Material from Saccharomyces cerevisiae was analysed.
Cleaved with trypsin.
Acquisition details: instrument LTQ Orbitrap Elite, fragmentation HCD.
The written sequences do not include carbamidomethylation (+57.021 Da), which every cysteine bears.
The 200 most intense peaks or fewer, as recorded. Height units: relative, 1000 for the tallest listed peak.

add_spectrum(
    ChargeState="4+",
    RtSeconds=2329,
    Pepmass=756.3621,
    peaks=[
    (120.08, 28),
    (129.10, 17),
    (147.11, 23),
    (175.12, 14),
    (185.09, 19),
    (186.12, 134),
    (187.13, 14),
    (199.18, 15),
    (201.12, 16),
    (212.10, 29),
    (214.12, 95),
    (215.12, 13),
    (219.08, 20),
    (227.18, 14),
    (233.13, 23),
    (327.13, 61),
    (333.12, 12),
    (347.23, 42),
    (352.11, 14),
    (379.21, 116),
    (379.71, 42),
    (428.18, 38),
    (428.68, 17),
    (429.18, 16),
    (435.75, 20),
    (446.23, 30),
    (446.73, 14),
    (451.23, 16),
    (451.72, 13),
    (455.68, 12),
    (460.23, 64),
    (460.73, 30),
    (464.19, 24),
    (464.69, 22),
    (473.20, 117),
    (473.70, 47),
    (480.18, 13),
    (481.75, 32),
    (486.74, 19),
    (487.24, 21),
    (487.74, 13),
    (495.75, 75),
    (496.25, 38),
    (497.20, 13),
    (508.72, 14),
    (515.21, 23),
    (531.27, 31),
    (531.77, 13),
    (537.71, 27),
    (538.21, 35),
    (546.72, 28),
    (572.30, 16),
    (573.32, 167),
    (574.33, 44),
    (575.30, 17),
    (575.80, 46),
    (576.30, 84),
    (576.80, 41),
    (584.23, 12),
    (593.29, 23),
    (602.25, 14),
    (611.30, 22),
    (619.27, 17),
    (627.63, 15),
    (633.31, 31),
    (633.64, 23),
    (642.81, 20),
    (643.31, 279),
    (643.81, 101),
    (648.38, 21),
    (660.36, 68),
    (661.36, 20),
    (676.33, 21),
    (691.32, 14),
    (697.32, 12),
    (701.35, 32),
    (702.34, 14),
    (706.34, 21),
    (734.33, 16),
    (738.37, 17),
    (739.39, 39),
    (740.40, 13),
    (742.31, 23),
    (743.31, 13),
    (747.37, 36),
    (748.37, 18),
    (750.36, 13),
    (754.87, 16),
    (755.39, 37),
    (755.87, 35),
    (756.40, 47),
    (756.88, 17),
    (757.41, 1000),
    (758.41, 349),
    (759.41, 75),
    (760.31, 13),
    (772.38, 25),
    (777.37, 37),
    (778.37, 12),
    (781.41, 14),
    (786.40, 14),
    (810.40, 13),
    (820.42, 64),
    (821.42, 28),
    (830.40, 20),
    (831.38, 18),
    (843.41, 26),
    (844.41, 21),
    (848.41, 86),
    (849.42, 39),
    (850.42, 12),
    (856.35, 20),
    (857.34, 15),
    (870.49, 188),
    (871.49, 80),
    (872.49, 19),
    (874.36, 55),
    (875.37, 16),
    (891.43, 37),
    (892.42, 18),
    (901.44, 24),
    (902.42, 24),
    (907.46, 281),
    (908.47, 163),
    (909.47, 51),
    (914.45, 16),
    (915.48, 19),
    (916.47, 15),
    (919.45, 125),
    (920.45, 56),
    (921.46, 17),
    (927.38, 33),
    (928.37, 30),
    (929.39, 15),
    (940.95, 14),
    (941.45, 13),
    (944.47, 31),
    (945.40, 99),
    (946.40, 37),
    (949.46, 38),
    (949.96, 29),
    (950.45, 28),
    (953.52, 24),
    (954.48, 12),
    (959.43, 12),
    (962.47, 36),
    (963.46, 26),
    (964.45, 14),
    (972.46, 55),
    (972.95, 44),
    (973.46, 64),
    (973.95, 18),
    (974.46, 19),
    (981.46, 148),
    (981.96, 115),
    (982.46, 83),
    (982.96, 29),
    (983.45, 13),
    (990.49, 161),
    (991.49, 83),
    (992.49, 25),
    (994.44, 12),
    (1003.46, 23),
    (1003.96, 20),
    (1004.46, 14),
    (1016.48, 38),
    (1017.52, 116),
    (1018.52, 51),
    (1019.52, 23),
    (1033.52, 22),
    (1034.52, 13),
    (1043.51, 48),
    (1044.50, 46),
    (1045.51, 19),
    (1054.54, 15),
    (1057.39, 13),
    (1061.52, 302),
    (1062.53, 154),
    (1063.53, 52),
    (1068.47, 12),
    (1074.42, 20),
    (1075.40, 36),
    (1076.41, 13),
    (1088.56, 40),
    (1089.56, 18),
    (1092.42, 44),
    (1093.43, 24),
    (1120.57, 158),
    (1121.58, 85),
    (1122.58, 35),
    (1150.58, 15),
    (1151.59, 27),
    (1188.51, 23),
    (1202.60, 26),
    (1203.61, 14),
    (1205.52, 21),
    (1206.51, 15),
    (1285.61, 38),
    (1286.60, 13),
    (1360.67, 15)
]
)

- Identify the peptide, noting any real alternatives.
  VNTKEEFAAAPNDTSSGTNAM[+15.9949]LPSPESLK - 0.99

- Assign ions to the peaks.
  y1 147.11
y3 347.23
y5 573.32
y6 660.36
y7++ 379.21
y8 870.49
y8++ 435.75
y9 1017.52
y10 1088.56
y11 1202.60
y13 1360.67
y19++ 981.46
b2 214.12
b5 572.30
b6 701.35
b7 848.41
b8 919.45
b8++ 460.23
b9 990.49
b9++ 495.75
b10 1061.52
b10++ 531.27
b20++ 1003.46
y1-H2O 129.10
y7-H2O 739.39
y9-CH4SO 953.52
y11-NH3++ 593.29
y19-CH4SO++ 949.46
y19-NH3++ 972.95
b7-H2O 830.40
b7-NH3 831.38
b8-H2O 901.44
b8-NH3 902.42
b8-H2O++ 451.23
b8-NH3++ 451.72
b9-NH3 973.46
b9-H2O++ 486.74
b9-NH3++ 487.24
b10-H2O 1043.51
b19-NH3++ 959.43
b20-H2O++ 994.44
b21-NH3++ 1068.47
a2 186.12
a7 820.42
a10 1033.52
PS internal 185.09
SL internal 201.12
PN internal 212.10
AM[+15.9949] internal 219.08
PND internal 327.13
NAM[+15.9949] internal 333.12
PNDT internal 428.18
PNDTS internal 515.21
PSPESL internal 611.30
imm(F) 120.08
a2 isotope 187.13
b2 isotope 215.12
y7++ isotope 379.71
PNDT internal isotope 429.18
b8++ isotope 460.73
b9-NH3++ isotope 487.74
b9++ isotope 496.25
b10++ isotope 531.77
y5 isotope 574.33
y6 isotope 661.36
y7-H2O isotope 740.40
a7 isotope 821.42
b7 isotope 849.42
b7 2nd isotope 850.42
y8 isotope 871.49
y8 2nd isotope 872.49
b8 isotope 920.45
b8 2nd isotope 921.46
y19-CH4SO++ isotope 949.96
b9-NH3 isotope 974.46
y19++ isotope 981.96
y19++ 2nd isotope 982.46
y19++ 3rd isotope 982.96
b9 isotope 991.49
b9 2nd isotope 992.49
b20++ isotope 1003.96
b20++ 2nd isotope 1004.46
y9 isotope 1018.52
y9 2nd isotope 1019.52
a10 isotope 1034.52
b10 isotope 1062.53
b10 2nd isotope 1063.53
y10 isotope 1089.56
y11 isotope 1203.61